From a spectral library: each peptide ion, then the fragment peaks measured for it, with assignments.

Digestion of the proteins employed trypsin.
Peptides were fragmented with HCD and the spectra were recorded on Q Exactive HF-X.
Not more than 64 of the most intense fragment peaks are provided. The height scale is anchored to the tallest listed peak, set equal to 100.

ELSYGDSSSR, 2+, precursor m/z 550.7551
101.074 4
102.057 10 a1
110.073 16
120.083 6
129.068 5
129.104 23
130.088 12
136.078 81 immonium Y
141.069 9
147.115 18
157.100 4
159.079 27
173.131 4 int LS-CO
175.124 10
185.168 5
187.074 12
187.147 26
195.092 9
197.131 22
201.126 4 int LS
203.106 4
204.138 15
205.101 5
215.142 85 a2
223.111 36 int SY-CO
223.160 5
225.126 11 b2-H2O
243.137 18 b2
244.168 13
251.107 7 int SY
251.155 6
276.107 4
294.150 7
300.921 7
310.181 9
312.160 19 b3-H2O
319.166 6
330.170 5 b3
349.189 5 y3
386.173 6 y7 2+
429.220 13
436.222 36 y4
447.227 8
458.242 6
487.258 11
500.224 7
557.250 7
576.269 8
581.341 5
608.272 100 y6
723.340 13
751.318 7
759.382 7
771.337 38 y7
801.387 7
824.396 18
834.358 5
849.414 5
858.370 71 y8
871.402 5
888.427 16
898.380 6
907.436 4
915.432 14
Probability correct: 0.99

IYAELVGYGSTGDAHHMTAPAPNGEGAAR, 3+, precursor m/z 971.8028
123.663 4
123.719 5
136.078 16 immonium Y
175.121 5 y1
201.090 8 int AE
235.112 5 int YA
243.137 3 int EL
249.163 31 a2
277.158 28 b2
300.918 4
314.176 18 int AEL
348.196 16 b3
364.155 17 int YAE
374.220 7 y4
413.246 7 int AELV
427.262 4
429.252 33
449.246 10 a4
477.241 42 b4
500.290 20
526.327 4
531.288 5
545.305 3
548.315 5
562.332 11 a5
576.311 20
590.327 20 b5
633.333 5
644.375 3
661.404 5 a6
689.396 10 b6
714.421 4
746.413 3 b7
758.867 4 y15 2+
771.381 10 y8
794.387 8 y16 2+
846.344 4
880.418 5 y18 2+
886.507 5
930.934 4 y19 2+
931.435 5 y19 2+ 13C
939.477 28 y10
974.453 9 y20 2+
998.983 8
1002.965 40 y21 2+
1010.515 9 y11
1084.498 22 y22 2+
1104.005 6 y23-H2O 2+
1104.501 11 y23-NH3 2+
1111.567 12 y12
1113.011 100 y23 2+
1114.489 20
1129.592 3
1162.549 46 y24 2+
1216.635 6
1219.090 14 y25 2+
1242.606 9 y13
1283.610 7 y26 2+
1286.529 4
1303.667 8
1319.133 13 y27 2+
1379.661 8 y14
1450.724 3
1565.746 3
Probability correct: 0.99